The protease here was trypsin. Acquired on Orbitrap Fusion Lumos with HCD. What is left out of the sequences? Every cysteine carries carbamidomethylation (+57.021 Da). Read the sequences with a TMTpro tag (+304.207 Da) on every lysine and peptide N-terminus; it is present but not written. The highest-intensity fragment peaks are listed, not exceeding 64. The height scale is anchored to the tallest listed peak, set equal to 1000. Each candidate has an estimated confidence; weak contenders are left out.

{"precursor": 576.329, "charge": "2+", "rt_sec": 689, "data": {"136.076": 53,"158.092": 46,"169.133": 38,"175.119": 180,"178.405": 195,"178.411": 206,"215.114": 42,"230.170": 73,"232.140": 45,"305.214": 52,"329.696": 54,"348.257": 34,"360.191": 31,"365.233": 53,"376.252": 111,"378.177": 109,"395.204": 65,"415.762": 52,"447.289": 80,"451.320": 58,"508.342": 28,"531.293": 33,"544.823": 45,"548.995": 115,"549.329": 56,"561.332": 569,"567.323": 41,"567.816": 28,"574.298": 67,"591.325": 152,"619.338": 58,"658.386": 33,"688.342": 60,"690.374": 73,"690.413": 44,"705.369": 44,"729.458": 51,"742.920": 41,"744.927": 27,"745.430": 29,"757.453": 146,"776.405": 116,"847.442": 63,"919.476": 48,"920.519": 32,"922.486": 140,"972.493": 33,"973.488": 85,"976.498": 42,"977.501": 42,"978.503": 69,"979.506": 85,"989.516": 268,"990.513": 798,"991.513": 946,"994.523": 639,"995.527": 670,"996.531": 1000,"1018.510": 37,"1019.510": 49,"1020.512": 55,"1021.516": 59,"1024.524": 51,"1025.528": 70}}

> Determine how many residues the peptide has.
The peptide is 8 residues long.

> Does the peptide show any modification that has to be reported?
No, nothing to report.

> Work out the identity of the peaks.
* 136.08 = Imm-Y
* 158.09 = y1-NH3+
* 175.12 = y1+
* 215.11 = y2-NH3+
* 232.14 = y2+
* 305.21 = intact tag
* 348.26 = a1+
* 360.19 = PVY internal
* 376.25 = b1+
* 378.18 = y3-NH3+
* 395.20 = y3+
* 447.29 = b2+
* 561.33 = b3+
* 567.32 = parent-H2O++
* 567.82 = parent-NH3++
* 574.30 = y5-NH3+
* 591.33 = y5+
* 658.39 = b4+
* 688.34 = y6-NH3+
* 705.37 = y6+
* 729.46 = a5+
* 757.45 = b5+
* 776.41 = y7+
* 920.52 = b6+

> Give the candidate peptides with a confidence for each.
1. AANPVYGR - almost certain, 99%

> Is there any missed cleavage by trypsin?
Missed cleavages: none.

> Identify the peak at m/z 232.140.
m/z 232.140: y2+, the last 2 residues (GR), charge 1+.

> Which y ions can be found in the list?
y1, y2, y3, y5, y6 and y7.